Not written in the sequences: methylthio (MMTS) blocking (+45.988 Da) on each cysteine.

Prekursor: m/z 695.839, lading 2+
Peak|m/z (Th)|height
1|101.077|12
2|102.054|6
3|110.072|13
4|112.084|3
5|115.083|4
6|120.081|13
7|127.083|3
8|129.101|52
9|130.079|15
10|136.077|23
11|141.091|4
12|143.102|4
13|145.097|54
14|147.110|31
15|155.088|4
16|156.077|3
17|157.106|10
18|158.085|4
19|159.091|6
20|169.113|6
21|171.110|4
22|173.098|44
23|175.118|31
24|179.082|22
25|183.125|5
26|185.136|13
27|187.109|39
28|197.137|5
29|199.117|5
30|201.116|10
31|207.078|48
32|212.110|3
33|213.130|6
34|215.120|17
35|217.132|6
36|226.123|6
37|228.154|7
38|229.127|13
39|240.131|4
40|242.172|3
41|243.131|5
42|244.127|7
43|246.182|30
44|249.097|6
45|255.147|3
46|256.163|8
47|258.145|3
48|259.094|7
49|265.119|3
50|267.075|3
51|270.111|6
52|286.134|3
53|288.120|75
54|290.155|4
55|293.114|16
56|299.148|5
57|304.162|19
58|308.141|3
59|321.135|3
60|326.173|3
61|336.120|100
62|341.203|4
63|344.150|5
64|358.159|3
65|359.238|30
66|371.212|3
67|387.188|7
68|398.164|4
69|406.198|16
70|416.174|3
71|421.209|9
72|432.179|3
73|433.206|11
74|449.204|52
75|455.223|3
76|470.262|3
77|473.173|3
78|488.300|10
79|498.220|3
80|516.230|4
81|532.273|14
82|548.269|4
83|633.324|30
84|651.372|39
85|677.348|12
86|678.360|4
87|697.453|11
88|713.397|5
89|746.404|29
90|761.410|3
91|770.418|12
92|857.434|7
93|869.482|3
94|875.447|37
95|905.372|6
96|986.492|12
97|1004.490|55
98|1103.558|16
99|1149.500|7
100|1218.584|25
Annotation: 288.120 -> b3, 1004.490 -> y8, 145.097 -> a2, 875.447 -> y7, 175.118 -> y1, 633.324 -> y5, 746.404 -> y6, 1218.584 -> y10, 304.162 -> y2, 1103.558 -> y9, 532.273 -> y4, 433.206 -> y3, 857.434 -> y7-18, 387.188 -> b4, 102.054 -> E immonium, 270.111 -> b3-18, 516.230 -> b5, 416.174 -> y3-17, 498.220 -> b5-18, 358.159 -> internal VEE
Top hit: TADVEELTVEER, 0.99
Modified residues: none | Chemical formula: C57H95N15O25 | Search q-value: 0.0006 | Measured neutral mass: 1389.663 Da | Stretches of unproven order: T1-A2

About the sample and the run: The sample under study is from Solanum tuberosum. The study compares tuber proteomes of potato cultivars and diploid Solanum hybrid clones that are highly resistant or susceptible to the soft-rot bacterium Dickeya solani. Tubers were wounded and inoculated with bacteria, mock-inoculated with water, or left intact, and sampled 8 hours later for label-free proteomics. Experimental condition: material: tuber tissue. The proteins were cleaved with trypsin. Data were collected on Q Exactive.